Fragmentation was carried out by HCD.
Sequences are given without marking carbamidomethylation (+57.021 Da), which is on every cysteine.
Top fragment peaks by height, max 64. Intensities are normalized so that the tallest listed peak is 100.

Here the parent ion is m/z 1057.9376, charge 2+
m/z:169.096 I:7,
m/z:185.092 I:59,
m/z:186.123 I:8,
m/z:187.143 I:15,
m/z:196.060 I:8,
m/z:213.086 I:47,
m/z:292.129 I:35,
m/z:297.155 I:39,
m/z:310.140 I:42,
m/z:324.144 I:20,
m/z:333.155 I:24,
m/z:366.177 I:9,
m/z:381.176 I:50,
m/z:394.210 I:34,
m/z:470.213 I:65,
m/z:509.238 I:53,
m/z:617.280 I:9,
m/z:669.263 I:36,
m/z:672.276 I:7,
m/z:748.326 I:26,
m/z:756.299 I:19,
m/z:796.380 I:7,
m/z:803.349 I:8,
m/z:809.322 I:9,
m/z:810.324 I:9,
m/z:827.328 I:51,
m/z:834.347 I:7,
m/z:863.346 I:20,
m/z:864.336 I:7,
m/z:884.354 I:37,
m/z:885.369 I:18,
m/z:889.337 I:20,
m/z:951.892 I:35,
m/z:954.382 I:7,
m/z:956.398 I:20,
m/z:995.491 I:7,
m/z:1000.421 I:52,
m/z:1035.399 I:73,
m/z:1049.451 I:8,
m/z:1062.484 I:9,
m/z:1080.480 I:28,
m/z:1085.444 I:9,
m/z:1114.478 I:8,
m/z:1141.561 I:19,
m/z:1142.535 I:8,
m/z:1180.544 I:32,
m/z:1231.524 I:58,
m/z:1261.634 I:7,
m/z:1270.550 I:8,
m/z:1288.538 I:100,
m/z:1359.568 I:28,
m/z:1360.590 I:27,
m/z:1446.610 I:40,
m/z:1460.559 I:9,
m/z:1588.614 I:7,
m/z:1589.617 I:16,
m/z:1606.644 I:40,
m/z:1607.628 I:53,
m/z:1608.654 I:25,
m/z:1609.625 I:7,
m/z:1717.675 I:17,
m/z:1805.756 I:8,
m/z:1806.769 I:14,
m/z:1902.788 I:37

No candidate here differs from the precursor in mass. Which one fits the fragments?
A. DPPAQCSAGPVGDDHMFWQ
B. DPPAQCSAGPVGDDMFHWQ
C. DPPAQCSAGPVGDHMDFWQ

(B)
Totals of matched b and y ions: 22 for A, 24 for B and 21 for C.

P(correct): 99%
Peak annotations:
ion	m/z
y2	333.155
y3	470.213
y4	617.280
y5	748.326
y6	863.346
y8	1035.399
y10	1231.524
y11	1288.538
y12	1359.568
y13	1446.610
y14	1606.644
y16	1805.756
y17	1902.788
y17 2+	951.892
y18 2+	1000.421
b2	213.086
b3	310.140
b4	381.176
b5	509.238
b6	669.263
b7	756.299
b8	827.328
b9	884.354
b11	1080.480
y14-H2O	1588.614
y14-NH3	1589.617
y15-NH3	1717.675
b3-H2O	292.129
b8-H2O	809.322
a2	185.092
internal PA	169.096
internal PAQ	297.155
internal HW	324.144
internal PPAQ	394.210
b8-H2O isotope	810.324
y16 isotope	1806.769